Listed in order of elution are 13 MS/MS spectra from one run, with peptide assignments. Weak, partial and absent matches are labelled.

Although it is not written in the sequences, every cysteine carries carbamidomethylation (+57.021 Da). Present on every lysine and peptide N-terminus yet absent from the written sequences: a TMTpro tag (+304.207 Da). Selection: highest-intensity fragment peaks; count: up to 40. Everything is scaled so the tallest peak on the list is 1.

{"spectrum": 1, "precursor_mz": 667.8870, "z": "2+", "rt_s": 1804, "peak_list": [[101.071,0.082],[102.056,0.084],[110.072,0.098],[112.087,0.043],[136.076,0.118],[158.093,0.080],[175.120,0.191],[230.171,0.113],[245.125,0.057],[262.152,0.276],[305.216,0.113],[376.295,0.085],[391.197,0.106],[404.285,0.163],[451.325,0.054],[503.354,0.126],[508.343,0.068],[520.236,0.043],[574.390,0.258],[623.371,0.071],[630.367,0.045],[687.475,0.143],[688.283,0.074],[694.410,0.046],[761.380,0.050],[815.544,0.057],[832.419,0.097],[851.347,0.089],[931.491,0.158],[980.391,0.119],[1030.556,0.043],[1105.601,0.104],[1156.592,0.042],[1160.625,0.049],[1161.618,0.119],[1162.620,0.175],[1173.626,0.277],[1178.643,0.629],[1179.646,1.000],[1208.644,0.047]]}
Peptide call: VVALQEESR [0.99]
PTMs: only the fixed ones
Explained intensity: 40%
Source protein: GRIP and coiled-coil domain-containing protein 2 (Gcc2, Q8CHG3)
Precursor neutral mass: 1333.759 Da
Matched peaks:
101.071  immonium Q
102.056  immonium E
112.087  immonium R-NH3
158.093  y1-NH3
175.120  y1
245.125  y2-NH3
262.152  y2
305.216  whole tag
376.295  a1
391.197  y3
404.285  b1
503.354  b2
520.236  y4
574.390  b3
687.475  b4
761.380  y6
815.544  b5
832.419  y7
931.491  y8

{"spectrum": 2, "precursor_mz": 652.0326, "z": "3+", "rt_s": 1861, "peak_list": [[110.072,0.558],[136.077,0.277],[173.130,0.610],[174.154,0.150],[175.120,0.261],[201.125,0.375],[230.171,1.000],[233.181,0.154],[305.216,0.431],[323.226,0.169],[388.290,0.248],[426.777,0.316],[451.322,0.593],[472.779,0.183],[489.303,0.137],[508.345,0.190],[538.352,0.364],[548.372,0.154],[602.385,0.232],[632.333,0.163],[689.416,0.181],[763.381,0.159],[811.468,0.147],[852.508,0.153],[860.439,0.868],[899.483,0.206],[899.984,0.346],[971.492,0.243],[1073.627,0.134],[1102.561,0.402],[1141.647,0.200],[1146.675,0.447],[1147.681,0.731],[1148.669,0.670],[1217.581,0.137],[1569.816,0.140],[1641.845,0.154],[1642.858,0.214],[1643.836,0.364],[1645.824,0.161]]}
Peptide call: KDMCSWSK [0.90]
PTMs: only the fixed ones
Explained intensity: 18%
Source protein: Unconventional myosin-Va (Myo5a, Q99104)
Precursor neutral mass: 1953.076 Da
Matched peaks:
305.216  whole tag
426.777  b2++
451.322  y1
538.352  y2
811.468  y4
971.492  y5
1217.581  y7

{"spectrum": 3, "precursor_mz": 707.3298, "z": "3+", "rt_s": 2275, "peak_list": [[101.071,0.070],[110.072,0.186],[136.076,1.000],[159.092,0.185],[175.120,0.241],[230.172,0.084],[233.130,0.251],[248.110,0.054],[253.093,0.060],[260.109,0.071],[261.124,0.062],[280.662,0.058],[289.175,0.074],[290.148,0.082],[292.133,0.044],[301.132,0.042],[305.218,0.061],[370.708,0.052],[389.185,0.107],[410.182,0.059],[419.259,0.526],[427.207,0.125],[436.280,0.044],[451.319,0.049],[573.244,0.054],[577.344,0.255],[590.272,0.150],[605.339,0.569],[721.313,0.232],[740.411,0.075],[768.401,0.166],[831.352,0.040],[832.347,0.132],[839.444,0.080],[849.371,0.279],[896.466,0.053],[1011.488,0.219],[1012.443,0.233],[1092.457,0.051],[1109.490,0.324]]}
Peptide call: NWYAGDPYQMYHDR [0.99]
PTMs: only the fixed ones
Explained intensity: 93%
Source protein: Large ribosomal subunit protein bL35m (Mrpl35, Q9CQL6)
Precursor neutral mass: 2118.968 Da
Matched peaks:
101.071  immonium Q
110.072  immonium H
136.076  immonium Y
159.092  immonium W
175.120  y1
233.130  int. PY-CO
253.093  int. HD
260.109  int. QM
261.124  int. PY
290.148  y2
292.133  int. YQ
301.132  int. YH
305.218  whole tag
389.185  int. PYQ
410.182  y3-NH3
419.259  b1
427.207  y3
573.244  y4-NH3
577.344  a2
590.272  y4
605.339  b2
721.313  y5
740.411  a3
768.401  b3
832.347  y6-NH3
839.444  b4
849.371  y6
896.466  b5
1011.488  b6
1012.443  y7
1092.457  y8-NH3
1109.490  y8

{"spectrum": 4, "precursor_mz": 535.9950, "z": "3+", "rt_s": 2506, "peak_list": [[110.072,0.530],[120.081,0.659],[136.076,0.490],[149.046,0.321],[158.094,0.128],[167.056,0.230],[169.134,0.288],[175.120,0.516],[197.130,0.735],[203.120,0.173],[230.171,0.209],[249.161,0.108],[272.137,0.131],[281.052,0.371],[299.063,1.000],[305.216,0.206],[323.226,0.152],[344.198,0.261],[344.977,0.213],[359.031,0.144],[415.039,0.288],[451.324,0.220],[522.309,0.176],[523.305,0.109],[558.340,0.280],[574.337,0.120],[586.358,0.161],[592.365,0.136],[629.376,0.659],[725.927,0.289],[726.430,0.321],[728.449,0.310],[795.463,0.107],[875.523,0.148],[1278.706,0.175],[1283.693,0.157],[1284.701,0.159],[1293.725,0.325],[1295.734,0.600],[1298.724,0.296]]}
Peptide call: AKFESLFR [0.90]
PTMs: only the fixed ones
Explained intensity: 16%
Source protein: Calcipressin-1 (Rcan1, Q9JHG6)
Precursor neutral mass: 1604.963 Da
Matched peaks:
120.081  immonium F
158.094  y1-NH3
175.120  y1
305.216  whole tag
522.309  y4
586.358  b5++

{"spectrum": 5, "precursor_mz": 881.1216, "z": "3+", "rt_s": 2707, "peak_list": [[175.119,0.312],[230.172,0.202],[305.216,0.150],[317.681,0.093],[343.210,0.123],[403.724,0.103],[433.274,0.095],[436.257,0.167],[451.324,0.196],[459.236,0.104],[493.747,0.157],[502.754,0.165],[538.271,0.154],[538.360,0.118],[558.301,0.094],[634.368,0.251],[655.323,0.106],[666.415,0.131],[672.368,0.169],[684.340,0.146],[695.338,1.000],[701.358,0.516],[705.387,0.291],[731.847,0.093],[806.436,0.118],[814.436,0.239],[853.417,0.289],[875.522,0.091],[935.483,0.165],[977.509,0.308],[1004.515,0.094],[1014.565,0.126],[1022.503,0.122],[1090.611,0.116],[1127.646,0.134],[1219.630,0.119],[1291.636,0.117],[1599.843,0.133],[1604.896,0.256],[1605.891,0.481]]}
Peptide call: QNSATESAESIEIYIPEAQTR [0.99]
PTMs: only the fixed ones
Explained intensity: 34%
Source protein: Disks large-associated protein 1 (Dlgap1, Q9D415)
Precursor neutral mass: 2640.343 Da
Matched peaks:
175.119  y1
305.216  whole tag
433.274  b1
684.340  y6-NH3
701.358  y6
705.387  b4
806.436  b5
814.436  y7
935.483  b6
977.509  y8
1004.515  y18++
1022.503  b7
1219.630  y10

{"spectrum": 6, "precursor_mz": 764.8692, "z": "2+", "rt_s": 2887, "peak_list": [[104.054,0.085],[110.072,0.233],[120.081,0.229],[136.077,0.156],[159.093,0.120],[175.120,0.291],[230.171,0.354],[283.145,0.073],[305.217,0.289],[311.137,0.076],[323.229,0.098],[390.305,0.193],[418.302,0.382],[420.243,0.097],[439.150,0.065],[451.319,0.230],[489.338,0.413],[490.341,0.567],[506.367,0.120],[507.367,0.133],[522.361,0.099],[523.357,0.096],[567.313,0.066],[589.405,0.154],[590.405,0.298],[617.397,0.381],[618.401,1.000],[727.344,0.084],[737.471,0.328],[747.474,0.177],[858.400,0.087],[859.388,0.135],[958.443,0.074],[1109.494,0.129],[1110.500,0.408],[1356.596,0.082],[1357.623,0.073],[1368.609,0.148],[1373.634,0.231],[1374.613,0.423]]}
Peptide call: DFCMVFYSR [0.90]
PTMs: only the fixed ones
Explained intensity: 16%
Source protein: Kinesin-like protein KIF1A (Kif1a, P33173)
Precursor neutral mass: 1527.724 Da
Matched peaks:
104.054  immonium M
120.081  immonium F
136.077  immonium Y
175.120  y1
305.217  whole tag
420.243  b1
567.313  b2
727.344  b3
1109.494  y8

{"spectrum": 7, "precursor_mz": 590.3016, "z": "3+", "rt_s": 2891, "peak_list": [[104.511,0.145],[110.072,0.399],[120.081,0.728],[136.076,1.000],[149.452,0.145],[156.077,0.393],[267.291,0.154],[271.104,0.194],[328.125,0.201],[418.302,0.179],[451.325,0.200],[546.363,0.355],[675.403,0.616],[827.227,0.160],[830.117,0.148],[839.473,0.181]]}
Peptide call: LQEYFSVAAGAGDH [0.90]
PTMs: only the fixed ones
Explained intensity: 78%
Source protein: Inosine triphosphate pyrophosphatase (Itpa, Q9D892)
Precursor neutral mass: 1767.883 Da
Matched peaks:
110.072  immonium H
120.081  immonium F
136.076  immonium Y
156.077  y1
271.104  y2
328.125  y3
418.302  b1
546.363  b2
675.403  b3

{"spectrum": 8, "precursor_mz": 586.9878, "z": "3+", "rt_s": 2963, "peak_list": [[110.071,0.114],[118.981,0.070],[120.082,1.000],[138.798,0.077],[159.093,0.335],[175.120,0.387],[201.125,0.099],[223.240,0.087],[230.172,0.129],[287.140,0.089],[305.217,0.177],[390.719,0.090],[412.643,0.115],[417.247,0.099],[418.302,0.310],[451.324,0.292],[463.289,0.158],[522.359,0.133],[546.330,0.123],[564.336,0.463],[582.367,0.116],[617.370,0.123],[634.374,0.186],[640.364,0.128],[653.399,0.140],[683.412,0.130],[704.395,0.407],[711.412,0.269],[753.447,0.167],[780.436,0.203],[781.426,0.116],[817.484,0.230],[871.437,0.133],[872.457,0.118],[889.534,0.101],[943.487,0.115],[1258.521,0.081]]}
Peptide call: TGTFCALSTVLER [0.99]
PTMs: only the fixed ones
Explained intensity: 55%
Source protein: Receptor-type tyrosine-protein phosphatase alpha (Ptpra, P18052)
Precursor neutral mass: 1757.942 Da
Matched peaks:
120.082  immonium F
175.120  y1
201.125  int. LS
287.140  y2-NH3
305.217  whole tag
417.247  y3
463.289  b2
546.330  b3-H2O
564.336  b3
617.370  y5
683.412  a4
704.395  y6
711.412  b4
817.484  y7
871.437  b5

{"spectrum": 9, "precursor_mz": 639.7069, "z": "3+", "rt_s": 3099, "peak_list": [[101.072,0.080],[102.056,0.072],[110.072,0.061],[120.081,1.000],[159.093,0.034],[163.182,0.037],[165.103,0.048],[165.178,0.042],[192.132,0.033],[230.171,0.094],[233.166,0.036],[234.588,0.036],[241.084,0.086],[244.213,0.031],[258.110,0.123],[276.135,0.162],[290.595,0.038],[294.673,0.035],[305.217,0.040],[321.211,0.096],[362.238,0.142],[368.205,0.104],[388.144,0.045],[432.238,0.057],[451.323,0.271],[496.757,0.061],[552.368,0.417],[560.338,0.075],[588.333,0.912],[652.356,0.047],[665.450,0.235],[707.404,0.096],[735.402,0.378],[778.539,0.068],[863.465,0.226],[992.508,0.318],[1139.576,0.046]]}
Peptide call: GPEFQEFLLTK [0.99]
PTMs: only the fixed ones
Explained intensity: 82%
Source protein: Rap1 GTPase-activating protein 1 (Rap1gap, A2ALS5)
Precursor neutral mass: 1916.099 Da
Matched peaks:
101.072  immonium Q
102.056  immonium E
120.081  immonium F
258.110  int. QE
276.135  int. FQ
305.217  whole tag
362.238  b1
451.323  y1
552.368  y2
560.338  a3
588.333  b3
665.450  y3
707.404  a4
735.402  b4
778.539  y4
863.465  b5
992.508  b6
1139.576  b7

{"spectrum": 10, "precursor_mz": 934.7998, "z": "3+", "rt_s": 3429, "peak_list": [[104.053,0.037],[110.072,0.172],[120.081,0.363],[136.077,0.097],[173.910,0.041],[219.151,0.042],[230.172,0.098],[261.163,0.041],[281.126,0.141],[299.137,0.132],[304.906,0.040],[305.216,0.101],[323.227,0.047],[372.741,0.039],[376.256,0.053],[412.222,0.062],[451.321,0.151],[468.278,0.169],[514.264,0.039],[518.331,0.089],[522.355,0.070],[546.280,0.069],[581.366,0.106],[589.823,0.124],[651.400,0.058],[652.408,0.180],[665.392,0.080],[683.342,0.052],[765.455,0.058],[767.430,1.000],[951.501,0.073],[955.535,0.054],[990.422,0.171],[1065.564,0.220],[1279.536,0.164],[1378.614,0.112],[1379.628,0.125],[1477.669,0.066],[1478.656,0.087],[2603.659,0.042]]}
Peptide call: YLADPSNLFVVSSDFCHWGQR [0.99]
PTMs: only the fixed ones
Explained intensity: 74%
Source protein: Protein MEMO1 (Memo1, Q91VH6)
Precursor neutral mass: 2801.378 Da
Matched peaks:
110.072  immonium H
120.081  immonium F
136.077  immonium Y
261.163  int. LF
281.126  int. PSN-H2O
299.137  int. PSN
305.216  whole tag
412.222  int. PSNL
468.278  b1
546.280  y4
581.366  b2
652.408  b3
683.342  y5
767.430  b4
951.501  b6
990.422  y7
1065.564  b7
1279.536  y10
1378.614  y11
1379.628  y11 M+1
1477.669  y12

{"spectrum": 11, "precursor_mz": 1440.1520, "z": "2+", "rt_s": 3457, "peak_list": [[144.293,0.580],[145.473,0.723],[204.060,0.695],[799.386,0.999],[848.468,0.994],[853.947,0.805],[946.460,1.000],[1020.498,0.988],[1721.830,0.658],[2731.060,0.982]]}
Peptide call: DDTYFVYDEYEDGDLSSWISR [0.60]
Precursor neutral mass: 2878.289 Da
Matched peaks:
799.386  b4
848.468  y7
946.460  b5
1020.498  y9

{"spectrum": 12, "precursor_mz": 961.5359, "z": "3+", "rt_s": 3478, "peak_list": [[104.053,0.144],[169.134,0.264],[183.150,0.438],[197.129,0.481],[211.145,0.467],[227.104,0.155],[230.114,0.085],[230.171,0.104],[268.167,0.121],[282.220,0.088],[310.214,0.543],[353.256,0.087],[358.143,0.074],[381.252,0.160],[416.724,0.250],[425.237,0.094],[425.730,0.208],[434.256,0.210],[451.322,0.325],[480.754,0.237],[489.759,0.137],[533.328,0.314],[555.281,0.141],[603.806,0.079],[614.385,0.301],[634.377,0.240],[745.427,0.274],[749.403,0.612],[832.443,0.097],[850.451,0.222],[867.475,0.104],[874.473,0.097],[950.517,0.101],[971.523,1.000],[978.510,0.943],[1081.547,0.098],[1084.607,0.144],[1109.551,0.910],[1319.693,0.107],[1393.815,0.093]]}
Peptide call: EVTDTQMPLVAPVILPEMYK [0.99]
PTMs: only the fixed ones
Explained intensity: 85%
Source protein: Importin-9 (Ipo9, Q91YE6)
Precursor neutral mass: 2881.586 Da
Matched peaks:
104.053  immonium M
169.134  int. PV-CO
183.150  int. PL-CO
197.129  int. PV
211.145  int. PL
227.104  int. PE
230.114  int. TQ
268.167  int. VAP
310.214  int. PLV
358.143  int. PEM
381.252  int. PLVA
434.256  b1
451.322  y1
533.328  b2
614.385  y2
634.377  b3
745.427  y3
749.403  b4
832.443  b5-H2O
850.451  b5
874.473  y4
950.517  a6
971.523  y5
978.510  b6
1084.607  y6
1109.551  b7
1319.693  b9
1393.815  y9

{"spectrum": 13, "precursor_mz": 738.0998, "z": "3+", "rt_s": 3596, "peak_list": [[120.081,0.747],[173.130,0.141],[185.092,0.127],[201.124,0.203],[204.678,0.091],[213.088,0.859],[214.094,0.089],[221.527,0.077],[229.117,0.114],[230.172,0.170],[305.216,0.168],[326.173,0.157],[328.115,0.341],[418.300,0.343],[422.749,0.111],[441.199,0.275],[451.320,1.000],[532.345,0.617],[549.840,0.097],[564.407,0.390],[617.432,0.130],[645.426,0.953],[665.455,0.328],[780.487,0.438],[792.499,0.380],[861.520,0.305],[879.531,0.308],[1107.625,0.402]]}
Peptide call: LNLFSLDPDIDTLK [0.99]
PTMs: only the fixed ones
Explained intensity: 89%
Source protein: Dedicator of cytokinesis protein 10 (Dock10, Q8BZN6)
Precursor neutral mass: 2211.278 Da
Matched peaks:
120.081  immonium F
173.130  int. SL-CO
185.092  int. DP-CO
201.124  int. SL
213.088  int. DP
229.117  int. LD
305.216  whole tag
326.173  int. LDP
328.115  int. DPD
418.300  b1
441.199  int. LDPD
451.320  y1
532.345  b2
564.407  y2
617.432  a3
645.426  b3
665.455  y3
780.487  y4
792.499  b4
861.520  b5-H2O
879.531  b5

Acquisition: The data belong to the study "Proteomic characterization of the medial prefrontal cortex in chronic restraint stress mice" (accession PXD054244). Source organism: Mus musculus. Experimental condition: material: medial prefrontal cortex. Enzyme: trypsin. Spectra from Orbitrap Fusion Lumos.